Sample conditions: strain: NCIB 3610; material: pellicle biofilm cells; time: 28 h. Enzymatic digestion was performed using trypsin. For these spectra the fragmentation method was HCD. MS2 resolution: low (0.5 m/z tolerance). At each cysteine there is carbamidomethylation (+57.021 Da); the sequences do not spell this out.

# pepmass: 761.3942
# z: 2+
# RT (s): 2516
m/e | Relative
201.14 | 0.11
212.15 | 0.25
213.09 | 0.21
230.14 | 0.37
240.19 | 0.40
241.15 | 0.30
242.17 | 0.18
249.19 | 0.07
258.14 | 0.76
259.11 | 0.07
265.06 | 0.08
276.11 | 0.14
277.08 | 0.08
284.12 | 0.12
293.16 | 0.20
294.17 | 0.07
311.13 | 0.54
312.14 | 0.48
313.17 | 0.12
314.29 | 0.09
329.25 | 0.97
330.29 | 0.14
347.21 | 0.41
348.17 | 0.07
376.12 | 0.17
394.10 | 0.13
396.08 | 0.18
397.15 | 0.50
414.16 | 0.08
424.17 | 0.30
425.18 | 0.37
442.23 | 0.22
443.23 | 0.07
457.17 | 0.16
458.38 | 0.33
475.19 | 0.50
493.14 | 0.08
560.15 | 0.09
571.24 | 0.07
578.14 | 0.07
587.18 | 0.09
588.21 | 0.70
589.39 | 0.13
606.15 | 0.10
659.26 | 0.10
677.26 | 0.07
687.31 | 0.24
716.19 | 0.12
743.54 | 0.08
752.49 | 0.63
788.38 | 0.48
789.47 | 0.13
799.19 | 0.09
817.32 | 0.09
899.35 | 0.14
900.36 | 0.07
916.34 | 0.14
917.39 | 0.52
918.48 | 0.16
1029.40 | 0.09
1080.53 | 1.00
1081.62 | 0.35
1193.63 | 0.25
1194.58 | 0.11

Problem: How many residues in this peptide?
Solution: The peptide has 13 residues.

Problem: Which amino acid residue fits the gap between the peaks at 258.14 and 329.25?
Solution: The gap amounts to 71.11; the matching residue is alanine (A) at residue mass 71.04.

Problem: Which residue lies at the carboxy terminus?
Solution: That is lysine (K).

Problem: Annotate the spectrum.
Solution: y9 = 1080.53; b3 = 329.25; b2 = 258.14; b5-NH3 or y5 = 588.21; precursor-H2O++ = 752.49; b3-H2O = 311.13; y8 = 917.39; y4 = 475.19; y7 = 788.38; y3 = 347.21; b4-NH3 = 425.18; a2 = 230.14; y9 isotope = 1081.62; b4-H2O = 424.17; y10 = 1193.63; y6 = 687.31; b4 = 442.23; y8 isotope = 918.48; y4-H2O = 457.17; b8-H2O = 916.34; y2 = 276.11; y7 isotope = 789.47; y10 isotope = 1194.58; b7-H2O = 817.32; b9-H2O = 1029.40; b5-H2O = 587.18; a4 = 414.16; b4 isotope = 443.23; y5-NH3 = 571.24

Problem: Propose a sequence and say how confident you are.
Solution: QEAIYETVLQAEK 0.99